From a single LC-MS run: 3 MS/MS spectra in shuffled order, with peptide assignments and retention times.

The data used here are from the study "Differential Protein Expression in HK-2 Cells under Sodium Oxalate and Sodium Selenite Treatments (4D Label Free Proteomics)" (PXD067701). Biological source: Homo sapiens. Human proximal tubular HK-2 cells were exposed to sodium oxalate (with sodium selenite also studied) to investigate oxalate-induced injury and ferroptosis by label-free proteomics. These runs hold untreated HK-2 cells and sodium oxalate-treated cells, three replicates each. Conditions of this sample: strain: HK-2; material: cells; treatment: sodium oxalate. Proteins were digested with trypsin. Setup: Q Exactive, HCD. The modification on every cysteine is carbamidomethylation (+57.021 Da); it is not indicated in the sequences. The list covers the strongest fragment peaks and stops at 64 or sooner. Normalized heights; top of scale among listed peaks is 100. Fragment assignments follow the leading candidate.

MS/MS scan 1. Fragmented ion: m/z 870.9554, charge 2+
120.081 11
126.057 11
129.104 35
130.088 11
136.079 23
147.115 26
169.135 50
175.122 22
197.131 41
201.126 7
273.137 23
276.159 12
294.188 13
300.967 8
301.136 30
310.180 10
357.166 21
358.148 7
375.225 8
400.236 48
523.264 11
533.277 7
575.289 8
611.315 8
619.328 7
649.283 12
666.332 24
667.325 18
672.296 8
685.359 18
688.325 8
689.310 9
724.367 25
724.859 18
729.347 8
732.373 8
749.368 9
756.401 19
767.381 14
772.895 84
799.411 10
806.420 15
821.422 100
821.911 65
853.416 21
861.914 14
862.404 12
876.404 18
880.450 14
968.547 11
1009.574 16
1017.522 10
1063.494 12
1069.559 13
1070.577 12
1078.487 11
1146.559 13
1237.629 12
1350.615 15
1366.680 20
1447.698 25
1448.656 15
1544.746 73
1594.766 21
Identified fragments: y1 +K (147.115) | y2 +Y (310.180) | y5 +PMQ (666.332) | y6 +T (767.381) | y7 +I (880.450) | y8 +H (1017.522) | y9 +E (1146.559) | y12 +PGF (1447.698) | y13 +P (1544.746) | y13^2 (772.895) | y14^2 +P (821.422) | b2 +VP (197.131) | b7 (724.367) | b14 (1594.766) | y1-H2O (129.104) | y1-NH3 (130.088) | y6-H2O (749.368) | y11-NH3^2 (667.325) | a2 (169.135) | imm. F (120.081) | imm. Y (136.079)
Putative peptide: VPPPGFEHITPMQYK, confident
Retention time: 43.5 min

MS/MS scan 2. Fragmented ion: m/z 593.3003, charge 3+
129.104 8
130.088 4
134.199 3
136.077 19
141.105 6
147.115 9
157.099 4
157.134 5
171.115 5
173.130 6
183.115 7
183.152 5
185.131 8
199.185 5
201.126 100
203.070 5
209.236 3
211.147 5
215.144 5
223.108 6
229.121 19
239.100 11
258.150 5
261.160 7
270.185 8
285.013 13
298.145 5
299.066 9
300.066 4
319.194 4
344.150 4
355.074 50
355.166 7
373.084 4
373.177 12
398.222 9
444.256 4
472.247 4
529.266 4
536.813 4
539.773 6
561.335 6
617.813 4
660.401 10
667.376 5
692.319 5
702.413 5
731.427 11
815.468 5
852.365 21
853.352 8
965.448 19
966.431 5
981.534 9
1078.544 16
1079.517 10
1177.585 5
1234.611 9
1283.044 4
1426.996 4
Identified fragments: y1 +K (147.115) | y2 +N (261.160) | y3 +H (398.222) | y4 +M (529.266) | y5 +Y (692.319) | y6 +C (852.365) | y7 +I (965.448) | y8 +L (1078.544) | y8^2 (539.773) | y9 +V (1177.585) | y10 +G (1234.611) | y10^2 (617.813) | b2 +DL (229.121) | b3 +D (344.150) | y1-H2O (129.104) | y1-NH3 (130.088) | a2 (201.126) | GV internal (157.099) | LG internal (171.115) | DS internal (203.070) | SLG internal (258.150) | LGV internal (270.185) | DSLG internal (373.177) | imm. Y (136.077)
Putative peptide: DLDSLGVLICYMHNK, confident
Retention time: 118.5 min

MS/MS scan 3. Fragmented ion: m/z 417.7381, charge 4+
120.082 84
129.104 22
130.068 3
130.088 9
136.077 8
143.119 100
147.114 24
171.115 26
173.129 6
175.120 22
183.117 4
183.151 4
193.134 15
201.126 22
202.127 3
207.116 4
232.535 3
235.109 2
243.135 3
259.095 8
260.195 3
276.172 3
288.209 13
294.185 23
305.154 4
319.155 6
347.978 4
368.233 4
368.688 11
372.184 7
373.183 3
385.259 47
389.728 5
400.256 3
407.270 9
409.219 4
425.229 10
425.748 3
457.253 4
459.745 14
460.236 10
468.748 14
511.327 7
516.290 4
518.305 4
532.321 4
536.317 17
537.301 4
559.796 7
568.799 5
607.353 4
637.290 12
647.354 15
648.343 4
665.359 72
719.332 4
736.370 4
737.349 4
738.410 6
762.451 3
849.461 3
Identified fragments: y1 +R (175.120) | y2 +I (288.209) | y3 +P (385.259) | y3^2 (193.134) | y4 +F (532.321) | b5 (637.290) | b5^2 (319.155) | b6 +V (736.370) | b6^2 (368.688) | b7 +L (849.461) | b7^2 (425.229) | b8^2 +S (468.748) | b10^2 +LS (568.799) | y3-NH3 (368.233) | b6-NH3 (719.332) | b8-H2O^2 (459.745) | b8-NH3^2 (460.236) | b9-H2O^2 (516.290) | b10-H2O^2 (559.796) | b13-H2O^2 (738.410) | imm. F (120.082)
Putative peptide: KPCNHVLSLSFPIR, confident
Retention time: 50.4 min